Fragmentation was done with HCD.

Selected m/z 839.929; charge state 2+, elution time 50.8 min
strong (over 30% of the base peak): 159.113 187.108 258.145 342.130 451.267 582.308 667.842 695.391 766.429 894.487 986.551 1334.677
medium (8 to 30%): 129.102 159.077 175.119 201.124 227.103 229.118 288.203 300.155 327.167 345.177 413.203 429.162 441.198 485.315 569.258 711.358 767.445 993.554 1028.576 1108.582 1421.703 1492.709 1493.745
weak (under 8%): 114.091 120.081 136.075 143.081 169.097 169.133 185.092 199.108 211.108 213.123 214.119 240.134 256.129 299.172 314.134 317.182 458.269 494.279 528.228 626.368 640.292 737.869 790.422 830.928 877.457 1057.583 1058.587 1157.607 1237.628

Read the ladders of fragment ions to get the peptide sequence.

With m/z 839.929 and charge 2+, the precursor has a neutral mass of 1677.843 Da.

Reading the y ions from the C-terminus, with water plus a proton (19.018) as the start:
y1 175.119: +156.101 = R
y2 288.203: +113.084 = L/I
y3 451.267: +163.064 = Y
y4 582.308: +131.041 = M
y5 695.391: +113.083 = L/I
y6 766.429: +71.038 = A
y7 894.487: +128.058 = Q
y8 993.554: +99.067 = V
y9 1108.582: +115.028 = D
y10 1237.628: +129.046 = E
y11 1334.677: +97.049 = P
y12 1421.703: +87.026 = S
Step from the last y ion to MH+: 257.15 = perhaps E + K, or R + T (order unknown)

b ladder from the N-terminus, baseline proton = 1.007:
b2 187.108: +186.101 = perhaps S + V (order unknown)
b3 258.145: +71.037 = A
b4 345.177: +87.032 = S

These steps get as far as <186.101>ASPEDVQALMYLR, leaving the gaps open. Mass does not tell L from I, so L stands for either.

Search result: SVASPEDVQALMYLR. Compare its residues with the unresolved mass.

SV weighs 186.100, for the gap of 186.101.
The peptide's calculated mass is 1677.840 Da.

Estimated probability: 99%
Fragment matches:
- 136.08: Y immonium
- 159.08: internal AS
- 159.11: a2
- 169.10: b2-H2O
- 175.12: y1
- 185.09: internal SP
- 187.11: b2
- 199.11: internal PE-CO
- 227.10: internal PE
- 240.13: b3-H2O
- 256.13: internal ASP
- 258.15: b3
- 288.20: y2
- 299.17: internal VQA
- 314.13: internal SPE
- 317.18: a4
- 327.17: b4-H2O
- 342.13: internal PED
- 345.18: b4
- 429.16: internal SPED
- 441.20: internal PEDV
- 451.27: y3
- 569.26: internal PEDVQ
- 582.31: y4
- 640.29: internal PEDVQA
- 667.84: y11^2
- 695.39: y5
- 711.36: y12^2
- 737.87: y13-H2O^2
- 766.43: y6
- 830.93: precursor-H2O^2
- 877.46: y7-NH3
- 894.49: y7
- 993.55: y8
- 1108.58: y9
- 1237.63: y10
- 1334.68: y11
- 1421.70: y12